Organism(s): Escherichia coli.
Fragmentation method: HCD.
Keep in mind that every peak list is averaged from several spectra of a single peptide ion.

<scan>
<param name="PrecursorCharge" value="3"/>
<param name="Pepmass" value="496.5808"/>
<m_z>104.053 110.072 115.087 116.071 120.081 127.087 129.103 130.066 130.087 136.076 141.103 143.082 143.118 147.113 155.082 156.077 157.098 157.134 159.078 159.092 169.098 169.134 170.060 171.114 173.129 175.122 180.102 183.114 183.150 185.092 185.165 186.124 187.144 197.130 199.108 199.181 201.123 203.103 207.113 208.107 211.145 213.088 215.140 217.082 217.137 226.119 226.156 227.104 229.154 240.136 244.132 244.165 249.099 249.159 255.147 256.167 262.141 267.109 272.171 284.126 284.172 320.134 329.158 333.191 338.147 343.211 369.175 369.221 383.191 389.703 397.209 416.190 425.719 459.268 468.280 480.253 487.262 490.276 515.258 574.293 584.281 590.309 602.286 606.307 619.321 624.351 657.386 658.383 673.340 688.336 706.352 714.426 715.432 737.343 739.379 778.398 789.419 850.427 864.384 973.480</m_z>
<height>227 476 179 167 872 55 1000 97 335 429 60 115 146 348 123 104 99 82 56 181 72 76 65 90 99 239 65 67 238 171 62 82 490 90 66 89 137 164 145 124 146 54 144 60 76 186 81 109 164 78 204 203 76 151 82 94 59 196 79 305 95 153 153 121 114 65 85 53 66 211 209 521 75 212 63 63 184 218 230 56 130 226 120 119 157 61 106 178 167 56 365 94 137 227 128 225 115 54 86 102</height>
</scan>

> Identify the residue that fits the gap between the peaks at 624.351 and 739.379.
The distance between the peaks is 115.028, which fits the residue mass of aspartate (D), 115.027.

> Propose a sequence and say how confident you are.
RGDSVSFDKYWK, almost certain

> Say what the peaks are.
120.081 = immonium F; 129.103 = y1-H2O; 130.087 = y1-NH3; 136.076 = immonium Y; 147.113 = y1; 156.077 = b3-H2O^2; 159.092 = immonium W; 329.158 = b3; 333.191 = y2; 416.190 = b4; 487.262 = a5; 515.258 = b5; 574.293 = a6; 584.281 = b6-H2O; 602.286 = b6; 624.351 = y4; 739.379 = y5; 864.384 = b8; 973.480 = y7

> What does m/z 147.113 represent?
It is y1 at m/z 147.113: the last residue (K), charge 1+.